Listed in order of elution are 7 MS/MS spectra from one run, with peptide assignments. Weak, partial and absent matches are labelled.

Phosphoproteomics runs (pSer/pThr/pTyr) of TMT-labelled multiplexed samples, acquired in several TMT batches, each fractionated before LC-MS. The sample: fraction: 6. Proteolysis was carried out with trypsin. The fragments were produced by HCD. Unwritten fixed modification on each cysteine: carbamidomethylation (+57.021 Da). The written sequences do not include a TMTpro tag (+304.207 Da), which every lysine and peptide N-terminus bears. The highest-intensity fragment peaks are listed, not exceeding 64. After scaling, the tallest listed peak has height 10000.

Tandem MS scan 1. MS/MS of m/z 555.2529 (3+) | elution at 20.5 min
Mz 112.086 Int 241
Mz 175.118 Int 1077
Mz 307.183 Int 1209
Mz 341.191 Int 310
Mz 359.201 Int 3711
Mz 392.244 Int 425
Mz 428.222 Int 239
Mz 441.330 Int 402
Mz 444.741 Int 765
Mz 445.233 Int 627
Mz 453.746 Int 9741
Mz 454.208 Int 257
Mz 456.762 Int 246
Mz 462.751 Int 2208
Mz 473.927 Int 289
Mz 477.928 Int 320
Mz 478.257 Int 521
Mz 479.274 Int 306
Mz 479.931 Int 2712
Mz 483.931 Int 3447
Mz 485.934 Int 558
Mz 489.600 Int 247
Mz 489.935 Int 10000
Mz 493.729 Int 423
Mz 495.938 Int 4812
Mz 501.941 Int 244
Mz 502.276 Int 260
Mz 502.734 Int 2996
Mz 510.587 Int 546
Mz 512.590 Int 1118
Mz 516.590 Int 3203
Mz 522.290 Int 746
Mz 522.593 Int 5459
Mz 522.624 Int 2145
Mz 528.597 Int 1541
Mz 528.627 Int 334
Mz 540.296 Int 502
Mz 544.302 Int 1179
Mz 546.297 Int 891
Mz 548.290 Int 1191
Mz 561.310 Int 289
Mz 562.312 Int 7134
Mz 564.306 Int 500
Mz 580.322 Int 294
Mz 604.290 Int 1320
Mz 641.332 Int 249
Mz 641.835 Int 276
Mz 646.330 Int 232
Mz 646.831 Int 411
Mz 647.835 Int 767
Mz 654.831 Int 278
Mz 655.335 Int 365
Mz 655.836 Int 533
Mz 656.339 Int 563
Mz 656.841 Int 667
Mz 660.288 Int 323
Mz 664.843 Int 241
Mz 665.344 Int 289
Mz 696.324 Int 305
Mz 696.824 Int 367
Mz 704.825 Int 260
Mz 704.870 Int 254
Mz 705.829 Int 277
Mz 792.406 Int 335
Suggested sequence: SST(+79.97)PPRQS(+79.97)PSR (confidence 95%)
Bond coverage: 6 of 10 | Neutral mass: 1662.737 Da | Order not fixed by the main ion series: P5-S8, P9-S10
Peak labels:
112.086	R-NH3 immonium
175.118	y1
341.191	y3-H2O
359.201	y3
392.244	b1
428.222	y4-H3PO4
453.746	y8-H3PO4 2+
454.208	y7 2+
456.762	b6-H3PO4 2+
479.274	b2
493.729	y8-H2O 2+
502.734	y8 2+
522.593	parent-H3PO4 3+
562.312	b3-H3PO4
604.290	b8-H3PO4 2+
660.288	b3
696.324	b10-H3PO4 2+
696.824	b10-H3PO4 2+ iso1

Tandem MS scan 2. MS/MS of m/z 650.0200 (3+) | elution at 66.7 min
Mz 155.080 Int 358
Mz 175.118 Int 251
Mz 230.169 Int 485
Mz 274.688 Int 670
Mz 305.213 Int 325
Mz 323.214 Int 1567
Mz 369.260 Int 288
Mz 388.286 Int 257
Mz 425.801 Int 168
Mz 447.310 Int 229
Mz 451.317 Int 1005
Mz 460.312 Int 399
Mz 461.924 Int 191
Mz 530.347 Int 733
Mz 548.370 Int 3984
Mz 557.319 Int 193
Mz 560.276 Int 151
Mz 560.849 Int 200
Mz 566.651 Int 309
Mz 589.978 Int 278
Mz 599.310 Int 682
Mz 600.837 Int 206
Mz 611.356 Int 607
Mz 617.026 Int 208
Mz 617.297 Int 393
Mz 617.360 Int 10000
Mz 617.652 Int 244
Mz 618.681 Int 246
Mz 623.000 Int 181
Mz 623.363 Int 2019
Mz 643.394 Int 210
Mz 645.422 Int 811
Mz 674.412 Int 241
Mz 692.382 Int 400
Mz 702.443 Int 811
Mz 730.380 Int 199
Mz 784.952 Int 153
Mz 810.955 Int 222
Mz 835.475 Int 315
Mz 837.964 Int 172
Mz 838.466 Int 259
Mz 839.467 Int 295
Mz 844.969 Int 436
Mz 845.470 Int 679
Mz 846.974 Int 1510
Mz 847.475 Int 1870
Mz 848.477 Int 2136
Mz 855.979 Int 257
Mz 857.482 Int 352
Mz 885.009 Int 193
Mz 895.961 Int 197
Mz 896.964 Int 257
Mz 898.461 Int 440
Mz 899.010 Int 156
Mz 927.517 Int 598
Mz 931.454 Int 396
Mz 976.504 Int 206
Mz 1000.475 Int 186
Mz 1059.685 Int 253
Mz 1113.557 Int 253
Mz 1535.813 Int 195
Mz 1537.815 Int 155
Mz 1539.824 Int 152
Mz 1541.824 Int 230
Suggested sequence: KLS(+79.97)SNLGGPGSSR (confidence 95%)
Bond coverage: 7 of 12 | Neutral mass: 1947.038 Da | Order not fixed by the main ion series: S4-N5, G8-S12
Peak labels:
175.118	y1
305.213	intact tag
369.260	b1 2+
425.801	b2 2+
460.312	b3-H3PO4 2+
560.276	y6
560.849	b5-H3PO4 2+
600.837	b5-H2O 2+
617.297	y7
617.360	parent-H3PO4 3+
674.412	b8-H3PO4 2+
730.380	y8
931.454	y10
1000.475	y11-H3PO4
1113.557	y12-H3PO4

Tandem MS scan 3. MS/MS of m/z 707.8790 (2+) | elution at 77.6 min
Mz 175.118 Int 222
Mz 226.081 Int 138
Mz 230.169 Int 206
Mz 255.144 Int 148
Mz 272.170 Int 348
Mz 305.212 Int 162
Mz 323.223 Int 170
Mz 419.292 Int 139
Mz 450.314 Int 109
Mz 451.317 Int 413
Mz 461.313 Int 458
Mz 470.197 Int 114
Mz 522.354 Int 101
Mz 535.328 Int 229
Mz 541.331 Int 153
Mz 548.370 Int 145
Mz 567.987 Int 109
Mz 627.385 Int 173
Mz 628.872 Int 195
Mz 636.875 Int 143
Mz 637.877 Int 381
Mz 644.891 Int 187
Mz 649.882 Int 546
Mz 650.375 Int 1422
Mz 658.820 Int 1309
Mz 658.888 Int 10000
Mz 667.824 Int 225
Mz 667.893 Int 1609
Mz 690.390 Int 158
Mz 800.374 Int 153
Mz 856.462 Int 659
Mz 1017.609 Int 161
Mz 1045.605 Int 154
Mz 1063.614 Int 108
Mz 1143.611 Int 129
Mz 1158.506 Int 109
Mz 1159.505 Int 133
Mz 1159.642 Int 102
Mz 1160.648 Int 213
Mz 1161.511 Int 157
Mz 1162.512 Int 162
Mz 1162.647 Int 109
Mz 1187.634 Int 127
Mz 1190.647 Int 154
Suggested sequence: RPS(+79.97)TFGIPR (confidence 60%)
Neutral mass: 1413.743 Da
Peak labels:
175.118	y1
255.144	y2-NH3
272.170	y2
305.212	intact tag
461.313	b1
627.385	b3-H3PO4
658.888	parent-H3PO4 2+
690.390	y6
856.462	y8-H3PO4
1045.605	b7-H3PO4

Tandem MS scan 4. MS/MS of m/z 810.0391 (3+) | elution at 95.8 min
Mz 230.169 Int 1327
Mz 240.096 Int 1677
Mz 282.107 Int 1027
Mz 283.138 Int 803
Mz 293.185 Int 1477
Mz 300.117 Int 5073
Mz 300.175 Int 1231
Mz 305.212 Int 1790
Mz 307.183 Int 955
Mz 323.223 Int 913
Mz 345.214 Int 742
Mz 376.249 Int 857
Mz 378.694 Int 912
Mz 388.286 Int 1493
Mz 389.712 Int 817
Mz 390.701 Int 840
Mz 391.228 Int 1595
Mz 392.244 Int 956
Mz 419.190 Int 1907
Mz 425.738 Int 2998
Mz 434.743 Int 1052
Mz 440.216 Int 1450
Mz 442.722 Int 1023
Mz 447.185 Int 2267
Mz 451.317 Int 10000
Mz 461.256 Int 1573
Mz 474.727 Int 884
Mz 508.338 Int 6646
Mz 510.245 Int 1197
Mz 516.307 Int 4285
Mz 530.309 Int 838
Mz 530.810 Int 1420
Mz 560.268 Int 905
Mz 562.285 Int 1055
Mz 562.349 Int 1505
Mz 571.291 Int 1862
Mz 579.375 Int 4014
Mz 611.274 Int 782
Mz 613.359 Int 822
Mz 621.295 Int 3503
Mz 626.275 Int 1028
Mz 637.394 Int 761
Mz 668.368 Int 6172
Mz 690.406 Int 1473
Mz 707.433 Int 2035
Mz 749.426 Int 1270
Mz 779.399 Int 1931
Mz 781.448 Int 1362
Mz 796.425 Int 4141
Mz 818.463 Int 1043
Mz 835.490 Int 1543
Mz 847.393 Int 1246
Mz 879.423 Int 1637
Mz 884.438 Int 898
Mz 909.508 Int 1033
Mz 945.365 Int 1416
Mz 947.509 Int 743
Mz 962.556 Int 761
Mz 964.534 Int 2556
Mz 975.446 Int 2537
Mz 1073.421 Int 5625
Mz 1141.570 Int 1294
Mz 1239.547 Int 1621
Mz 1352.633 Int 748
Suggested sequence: SCS(+79.97)PEQPSDFIQCGK (confidence 99%)
Bond coverage: 8 of 14 | Neutral mass: 2427.095 Da | Order not fixed by the main ion series: C2-E5, P7-F10
Peak labels:
282.107	int(PSD-H2O)
300.117	int(PSD)
305.212	intact tag
392.244	b1
447.185	int(PSDF)
451.317	y1
508.338	y2
560.268	int(PSDFI)
621.295	b3-H3PO4
668.368	y3
779.399	y4-NH3
796.425	y4
847.393	b5-H3PO4
909.508	y5
945.365	b5
975.446	b6-H3PO4
1073.421	b6

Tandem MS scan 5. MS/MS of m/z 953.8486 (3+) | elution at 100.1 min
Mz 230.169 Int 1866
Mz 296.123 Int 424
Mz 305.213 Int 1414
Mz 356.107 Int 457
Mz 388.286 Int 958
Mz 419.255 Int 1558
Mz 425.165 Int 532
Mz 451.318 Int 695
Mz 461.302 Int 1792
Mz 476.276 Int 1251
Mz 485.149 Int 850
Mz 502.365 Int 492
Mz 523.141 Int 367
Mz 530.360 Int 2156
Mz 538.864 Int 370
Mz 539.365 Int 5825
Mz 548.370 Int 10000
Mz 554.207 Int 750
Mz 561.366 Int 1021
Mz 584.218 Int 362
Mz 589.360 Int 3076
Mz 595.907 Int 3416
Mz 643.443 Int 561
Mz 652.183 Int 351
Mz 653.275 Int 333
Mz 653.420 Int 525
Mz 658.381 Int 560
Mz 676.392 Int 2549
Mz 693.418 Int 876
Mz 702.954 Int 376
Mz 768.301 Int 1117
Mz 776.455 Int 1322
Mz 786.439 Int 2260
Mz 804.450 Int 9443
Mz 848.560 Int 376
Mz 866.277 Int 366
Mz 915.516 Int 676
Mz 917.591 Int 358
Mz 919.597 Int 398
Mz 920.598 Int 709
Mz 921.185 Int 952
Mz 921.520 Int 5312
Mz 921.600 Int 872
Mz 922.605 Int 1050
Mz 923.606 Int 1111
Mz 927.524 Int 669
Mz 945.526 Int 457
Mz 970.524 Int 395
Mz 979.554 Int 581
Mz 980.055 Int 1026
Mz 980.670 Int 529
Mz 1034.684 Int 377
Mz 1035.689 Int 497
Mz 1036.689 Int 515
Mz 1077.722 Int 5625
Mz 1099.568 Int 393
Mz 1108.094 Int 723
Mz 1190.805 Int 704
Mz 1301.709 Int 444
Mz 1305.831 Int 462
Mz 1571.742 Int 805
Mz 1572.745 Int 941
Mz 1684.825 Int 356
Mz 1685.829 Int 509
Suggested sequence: NGLSQPS(+79.97)EEEVDIPKPK (confidence 99%)
Bond coverage: 12 of 16 | Neutral mass: 2858.524 Da | Order not fixed by the main ion series: P6-E10
Peak labels:
305.213	intact tag
419.255	b1
451.318	y1
476.276	b2
523.141	int(PS(+79.97)EE)
530.360	y2-H2O
539.365	y4 2+
548.370	y2
561.366	a3
589.360	b3
595.907	y5 2+
643.443	int(IPK)
652.183	int(PS(+79.97)EEE)
653.420	y6 2+
658.381	b4-H2O
676.392	b4
702.954	y7 2+
776.455	a5
786.439	b5-H2O
804.450	b5
921.185	parent-H3PO4 3+
970.524	b7-H3PO4
979.554	y12-H3PO4 2+
980.055	y12-H3PO4 2+ iso1
980.670	y3
1077.722	y4
1099.568	b8-H3PO4
1190.805	y5
1305.831	y6
1571.742	b12-H3PO4
1572.745	b12-H3PO4 iso1
1684.825	b13-H3PO4
1685.829	b13-H3PO4 iso1

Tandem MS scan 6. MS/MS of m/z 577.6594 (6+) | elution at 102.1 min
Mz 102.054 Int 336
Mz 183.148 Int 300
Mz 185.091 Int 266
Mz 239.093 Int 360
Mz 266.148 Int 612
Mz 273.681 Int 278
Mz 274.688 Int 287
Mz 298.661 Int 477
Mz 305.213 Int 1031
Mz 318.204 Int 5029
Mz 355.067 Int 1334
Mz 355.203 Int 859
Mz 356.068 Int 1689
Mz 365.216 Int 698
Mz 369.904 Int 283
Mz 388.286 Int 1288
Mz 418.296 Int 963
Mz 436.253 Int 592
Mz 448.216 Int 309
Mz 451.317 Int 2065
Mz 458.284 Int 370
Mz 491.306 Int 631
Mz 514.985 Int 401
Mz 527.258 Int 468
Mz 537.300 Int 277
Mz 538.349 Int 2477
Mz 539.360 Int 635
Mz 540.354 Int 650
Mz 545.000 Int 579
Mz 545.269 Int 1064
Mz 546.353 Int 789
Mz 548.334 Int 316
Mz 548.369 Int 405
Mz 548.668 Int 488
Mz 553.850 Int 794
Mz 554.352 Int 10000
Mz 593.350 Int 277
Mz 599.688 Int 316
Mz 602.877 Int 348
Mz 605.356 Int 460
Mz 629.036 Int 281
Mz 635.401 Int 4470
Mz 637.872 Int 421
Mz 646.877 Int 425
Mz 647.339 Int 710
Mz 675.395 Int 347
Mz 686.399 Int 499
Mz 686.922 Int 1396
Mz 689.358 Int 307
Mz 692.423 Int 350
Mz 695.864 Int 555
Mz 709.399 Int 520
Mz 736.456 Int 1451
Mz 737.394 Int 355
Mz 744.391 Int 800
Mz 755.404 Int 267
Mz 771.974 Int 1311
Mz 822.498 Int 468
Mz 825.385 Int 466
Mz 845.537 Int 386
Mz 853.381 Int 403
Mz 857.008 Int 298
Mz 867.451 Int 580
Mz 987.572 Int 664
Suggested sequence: LQEKPPAVATSTAAPPPPSS(+79.97)PLPSK (confidence 85%); LQEKPPAVATSTAAPPPPS(+79.97)SPLPSK (confidence 15%)
These differ only in where the modification sits.
Bond coverage: 16 of 24 | Neutral mass: 3459.913 Da | Order not fixed by the main ion series: P6-A7, S11-A14, P17-S20, P21-L22
Peak labels (first sequence):
102.054	E immonium
185.091	int(PS)
266.148	int(PPA)
305.213	intact tag
318.204	y3 2+
365.216	int(PPAV)
418.296	b1
436.253	int(PPAVA)
451.317	y1
537.300	int(PPAVAT)
538.349	y2
546.353	b2
554.352	b4 2+
602.877	b5 2+
635.401	y3
646.877	y10-H3PO4 2+
647.339	y9 2+
675.395	b3
686.922	b7 2+
695.864	y10 2+
736.456	b8 2+
744.391	y11 2+
771.974	b9 2+
822.498	b10 2+
845.537	y5
857.008	b11-H2O 2+
987.572	b14 2+

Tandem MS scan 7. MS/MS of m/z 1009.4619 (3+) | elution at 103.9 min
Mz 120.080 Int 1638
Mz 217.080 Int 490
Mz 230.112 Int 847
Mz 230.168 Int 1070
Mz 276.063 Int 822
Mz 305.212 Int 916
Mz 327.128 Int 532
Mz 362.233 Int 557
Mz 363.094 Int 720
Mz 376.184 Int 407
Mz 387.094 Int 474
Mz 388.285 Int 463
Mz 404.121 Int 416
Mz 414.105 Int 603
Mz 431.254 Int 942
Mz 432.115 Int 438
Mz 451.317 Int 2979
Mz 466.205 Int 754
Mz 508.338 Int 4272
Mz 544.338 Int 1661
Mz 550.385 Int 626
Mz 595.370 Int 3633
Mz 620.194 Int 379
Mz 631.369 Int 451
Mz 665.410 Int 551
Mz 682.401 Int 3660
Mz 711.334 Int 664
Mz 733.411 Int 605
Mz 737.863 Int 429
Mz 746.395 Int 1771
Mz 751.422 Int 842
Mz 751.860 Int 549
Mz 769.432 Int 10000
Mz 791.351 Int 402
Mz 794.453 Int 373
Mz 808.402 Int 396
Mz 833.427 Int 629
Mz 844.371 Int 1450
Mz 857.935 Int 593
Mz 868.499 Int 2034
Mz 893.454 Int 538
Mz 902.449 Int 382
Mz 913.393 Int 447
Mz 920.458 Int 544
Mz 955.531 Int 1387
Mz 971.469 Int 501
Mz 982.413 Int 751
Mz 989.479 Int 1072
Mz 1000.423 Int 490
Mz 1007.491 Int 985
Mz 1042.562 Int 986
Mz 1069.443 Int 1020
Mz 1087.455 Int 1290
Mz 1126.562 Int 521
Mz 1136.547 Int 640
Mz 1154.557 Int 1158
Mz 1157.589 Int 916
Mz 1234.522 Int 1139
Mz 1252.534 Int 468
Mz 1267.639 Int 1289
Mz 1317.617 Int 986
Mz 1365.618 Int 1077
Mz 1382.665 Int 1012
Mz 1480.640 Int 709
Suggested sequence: GS(+79.97)LSDSSSFLDTQCDSSVSSSGK (confidence 98%)
Bond coverage: 15 of 22 | Neutral mass: 3025.364 Da | Order not fixed by the main ion series: S2-D5, S6-F9, T12-Q13
Peak labels:
120.080	F immonium
217.080	int(DT)
230.112	int(TQ)
276.063	int(CD)
305.212	intact tag
362.233	b1
363.094	int(CDS)
376.184	int(FLD)
404.121	int(QCD)
431.254	b2-H3PO4
451.317	y1
508.338	y2
544.338	b3-H3PO4
595.370	y3
631.369	b4-H3PO4
682.401	y4
711.334	b4-H2O
746.395	b5-H3PO4
751.422	y5-H2O
769.432	y5
833.427	b6-H3PO4
844.371	b5
868.499	y6
913.393	b6-H2O
920.458	b7-H3PO4
955.531	y7
1000.423	b7-H2O
1007.491	b8-H3PO4
1042.562	y8
1087.455	b8-H2O
1154.557	b9-H3PO4
1157.589	y9
1234.522	b9-H2O
1252.534	b9
1267.639	b10-H3PO4
1317.617	y10
1365.618	b10
1382.665	b11-H3PO4
1480.640	b11